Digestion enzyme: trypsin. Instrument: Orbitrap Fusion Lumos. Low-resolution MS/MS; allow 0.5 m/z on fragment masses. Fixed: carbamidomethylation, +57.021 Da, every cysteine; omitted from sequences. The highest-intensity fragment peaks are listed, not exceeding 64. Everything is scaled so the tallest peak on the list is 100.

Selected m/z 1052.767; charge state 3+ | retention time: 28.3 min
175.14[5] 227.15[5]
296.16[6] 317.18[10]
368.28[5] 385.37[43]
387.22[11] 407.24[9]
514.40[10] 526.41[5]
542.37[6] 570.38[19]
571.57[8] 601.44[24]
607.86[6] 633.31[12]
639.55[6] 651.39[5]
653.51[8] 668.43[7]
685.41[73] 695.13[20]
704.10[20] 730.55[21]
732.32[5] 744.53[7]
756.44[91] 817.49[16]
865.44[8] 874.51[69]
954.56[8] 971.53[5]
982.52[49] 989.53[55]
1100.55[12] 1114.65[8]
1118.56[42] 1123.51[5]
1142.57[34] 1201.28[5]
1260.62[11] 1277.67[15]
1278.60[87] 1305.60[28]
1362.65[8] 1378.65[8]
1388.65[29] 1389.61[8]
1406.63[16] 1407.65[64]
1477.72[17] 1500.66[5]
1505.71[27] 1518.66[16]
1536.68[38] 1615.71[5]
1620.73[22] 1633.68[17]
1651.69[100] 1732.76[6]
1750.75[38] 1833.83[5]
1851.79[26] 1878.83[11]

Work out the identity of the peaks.
175.14: y1 +R, 385.37: y3 +PI, 514.40: y4 +E, 601.44: y5 +S, 730.55: y6 +E, 817.49: y7 +S, 874.51: y8 +G, 989.53: y9 +D, 1118.56: y10 +E, 1278.60: y11 +C, 1407.65: y12 +E, 1536.68: y13 +E, 1651.69: y14 +D, 1750.75: y15 +V, 1851.79: y16 +T, 1201.28: y20 2+, 1500.66: y26 2+, 317.18: b2 +RC, 570.38: b5 +PGV, 685.41: b6 +D, 756.44: b7 +A, 982.52: b9 +PE, 1142.57: b10 +C, 1305.60: b11 +Y, 653.51: b11 2+, 1406.63: b12 +T, 704.10: b12 2+, 1505.71: b13 +V, 1620.73: b14 +D, 1878.83: b16 +EE, 368.28: y3-NH3, 971.53: y9-H2O, 1100.55: y10-H2O, 1260.62: y11-H2O, 1518.66: y13-H2O, 1633.68: y14-H2O, 1833.83: y16-H2O, 668.43: b6-NH3, 1388.65: b12-H2O, 744.53: b13-H2O 2+, 542.37: a5, 954.56: a9, 1277.67: a11, 1378.65: a12, 1477.72: a13, 571.57: b5 isotope

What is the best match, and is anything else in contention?
RCPGVDAPECYTVDEECEDGSESEPIR
Chance of being right: 99%

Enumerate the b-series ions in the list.
b2, b5, b6, b7, b9, b10, b11, b12, b13, b14 and b16.